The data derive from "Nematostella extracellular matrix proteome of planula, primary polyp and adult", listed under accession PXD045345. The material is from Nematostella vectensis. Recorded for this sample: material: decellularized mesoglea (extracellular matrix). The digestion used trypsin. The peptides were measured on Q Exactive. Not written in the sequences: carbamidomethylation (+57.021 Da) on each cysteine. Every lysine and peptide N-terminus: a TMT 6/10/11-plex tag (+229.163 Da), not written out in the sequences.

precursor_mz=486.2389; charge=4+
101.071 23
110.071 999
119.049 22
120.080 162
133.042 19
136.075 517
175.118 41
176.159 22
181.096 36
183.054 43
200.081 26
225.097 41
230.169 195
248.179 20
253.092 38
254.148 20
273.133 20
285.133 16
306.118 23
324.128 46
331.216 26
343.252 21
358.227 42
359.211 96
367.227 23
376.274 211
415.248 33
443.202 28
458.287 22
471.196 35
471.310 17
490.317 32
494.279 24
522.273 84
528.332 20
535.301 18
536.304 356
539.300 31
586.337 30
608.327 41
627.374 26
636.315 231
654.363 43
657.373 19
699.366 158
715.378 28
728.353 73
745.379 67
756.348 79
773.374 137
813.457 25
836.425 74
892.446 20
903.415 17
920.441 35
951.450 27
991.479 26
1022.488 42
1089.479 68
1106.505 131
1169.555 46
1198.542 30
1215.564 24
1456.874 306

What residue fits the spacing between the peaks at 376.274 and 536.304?
A gap of 160.030 fits cysteine (C) with carbamidomethylation, residue mass 160.031.

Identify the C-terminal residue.
K, lysine.

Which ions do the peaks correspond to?
110.07: immonium H; 136.08: immonium Y; 536.30: y(2); 636.32: b(3); 376.27: y(1); 230.17: tag ion; 120.08: immonium F; 699.37: y(3); 773.37: b(4); 1106.51: b(7); 359.21: b(1); 522.27: b(2); 756.35: b(4)-NH3; 836.43: y(4); 1089.48: b(7)-NH3; 745.38: a(4); 1169.56: y(7); 324.13: int ADH; 1022.49: y(6); 225.10: int DH-CO; 608.33: a(3); 253.09: int DH; 471.20: int HFAD; 920.44: b(5); 951.45: y(5); 331.22: a(1); 991.48: b(6); 494.28: a(2); 892.45: a(5); 133.04: immonium C(cam); 903.42: b(5)-NH3; 285.13: int HF

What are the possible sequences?
EYNHFADHYCK
Confidence: firm
Competing matches: none found

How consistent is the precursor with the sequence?
The calculated value is m/z 486.2384, and the resulting error is +1.0 ppm.

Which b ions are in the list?
b1, b2, b3, b4, b5, b6 and b7.

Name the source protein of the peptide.
Importin N-terminal domain-containing protein (NEMVEDRAFT_v1g177781, A7RH01), residues 243 to 253.